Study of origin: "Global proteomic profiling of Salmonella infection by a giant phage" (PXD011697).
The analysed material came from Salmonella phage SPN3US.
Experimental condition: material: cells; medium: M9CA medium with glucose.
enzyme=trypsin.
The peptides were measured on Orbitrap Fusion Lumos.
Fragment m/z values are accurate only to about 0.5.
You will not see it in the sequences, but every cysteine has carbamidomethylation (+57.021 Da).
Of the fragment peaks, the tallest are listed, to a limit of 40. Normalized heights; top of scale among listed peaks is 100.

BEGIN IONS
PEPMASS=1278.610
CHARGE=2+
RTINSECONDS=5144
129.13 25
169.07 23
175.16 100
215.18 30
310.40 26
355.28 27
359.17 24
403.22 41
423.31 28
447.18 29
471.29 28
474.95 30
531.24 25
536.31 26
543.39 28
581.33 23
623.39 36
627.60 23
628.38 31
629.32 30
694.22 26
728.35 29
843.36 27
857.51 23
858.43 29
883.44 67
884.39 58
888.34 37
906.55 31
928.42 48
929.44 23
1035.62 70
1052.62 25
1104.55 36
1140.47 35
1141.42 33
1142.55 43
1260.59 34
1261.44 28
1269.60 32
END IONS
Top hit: QLGTTDEELADMIANAPGTPDQIR, probability 60%
Precursor neutral mass: 2555.205 Da
Peak assignments: 175.16: y1, 531.24: y4, 628.38: y5, 883.44: y8, 906.55: y17++, 728.35: b7-NH3, 857.51: b8-NH3, 1269.60: precursor-H2O++